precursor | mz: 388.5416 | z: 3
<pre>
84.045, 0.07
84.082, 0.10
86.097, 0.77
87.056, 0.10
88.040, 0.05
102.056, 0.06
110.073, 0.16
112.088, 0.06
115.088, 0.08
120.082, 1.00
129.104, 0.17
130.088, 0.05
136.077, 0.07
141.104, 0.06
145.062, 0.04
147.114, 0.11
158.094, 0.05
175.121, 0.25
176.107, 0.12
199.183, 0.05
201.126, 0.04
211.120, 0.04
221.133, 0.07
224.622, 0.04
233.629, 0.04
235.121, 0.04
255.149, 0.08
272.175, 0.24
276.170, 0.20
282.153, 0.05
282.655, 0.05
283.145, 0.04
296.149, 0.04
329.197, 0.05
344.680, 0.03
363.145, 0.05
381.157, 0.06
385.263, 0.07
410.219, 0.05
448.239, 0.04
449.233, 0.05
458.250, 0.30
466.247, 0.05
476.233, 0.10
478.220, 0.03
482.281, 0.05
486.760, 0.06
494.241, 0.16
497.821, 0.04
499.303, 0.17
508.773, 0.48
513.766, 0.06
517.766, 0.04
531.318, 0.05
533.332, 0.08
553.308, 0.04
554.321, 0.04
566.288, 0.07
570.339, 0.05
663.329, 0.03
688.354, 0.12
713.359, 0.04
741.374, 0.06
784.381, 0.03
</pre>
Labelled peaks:
84.045	imm(E-H2O)
102.056	imm(E)
112.088	imm(R-NH3)
120.082	imm(F)
158.094	y1-NH3+
175.121	y1+
221.133	a2+
276.170	y2+
296.149	y4++
329.197	internal TAR
344.680	y5++
458.250	y7++
508.773	y8++
688.354	y5+
Best candidate: FTARPWETR
Chance of being right: 0.99
Monoisotopic mass: 1162.5883 Da | Precursor error: +12.6 ppm | Explained intensity: 40% | Bond coverage: 6 of 8 | From protein: NADH-ubiquinone oxidoreductase 75 kDa subunit, mitochondrial (NDUFS1, P28331) | Position in protein: 238-246 | Organism: Homo sapiens | Termini: one end was not made by the enzyme

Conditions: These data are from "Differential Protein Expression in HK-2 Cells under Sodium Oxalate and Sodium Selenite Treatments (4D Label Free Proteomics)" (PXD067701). Source organism: Homo sapiens. The peptides result from digestion with trypsin. Instrument: Q Exactive (fragmentation by HCD).